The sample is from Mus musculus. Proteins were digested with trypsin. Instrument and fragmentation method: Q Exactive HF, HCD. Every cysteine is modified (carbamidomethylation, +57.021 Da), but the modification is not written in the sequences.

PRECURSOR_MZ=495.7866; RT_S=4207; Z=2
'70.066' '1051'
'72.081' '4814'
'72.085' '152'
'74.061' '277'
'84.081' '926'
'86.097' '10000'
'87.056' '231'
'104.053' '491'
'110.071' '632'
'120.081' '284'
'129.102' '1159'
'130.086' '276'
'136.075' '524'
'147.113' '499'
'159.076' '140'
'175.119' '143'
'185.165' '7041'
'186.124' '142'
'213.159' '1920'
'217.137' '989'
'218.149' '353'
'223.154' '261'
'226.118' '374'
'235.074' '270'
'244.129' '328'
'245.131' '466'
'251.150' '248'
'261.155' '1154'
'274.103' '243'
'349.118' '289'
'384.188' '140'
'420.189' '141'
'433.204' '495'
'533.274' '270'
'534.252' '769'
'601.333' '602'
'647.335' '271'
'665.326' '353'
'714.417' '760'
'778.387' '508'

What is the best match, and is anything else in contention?
LVLSM[Oxidation]NVAK (prob. 0.98)

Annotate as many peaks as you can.
72.081 imm. V
84.081 imm. K-NH3
86.097 imm. L/I
87.056 imm. N
104.053 imm. M
129.102 y1-H2O
130.086 y1-NH3
147.113 y1
185.165 a2
213.159 b2
218.149 y2
235.074 int SM[Oxidation]
349.118 int SM[Oxidation]N
601.333 y6-CH4SO
665.326 y6
714.417 y7-CH4SO

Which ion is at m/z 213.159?
That's b2 at m/z 213.159, in other words the first 2 residues (LV), charge 1+.

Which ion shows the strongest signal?
That peak, m/z 86.097, is imm. L/I: the immonium ion of leucine or isoleucine.

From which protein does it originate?
Nebulin (Neb, A0A571BF58), residues 2326 to 2334.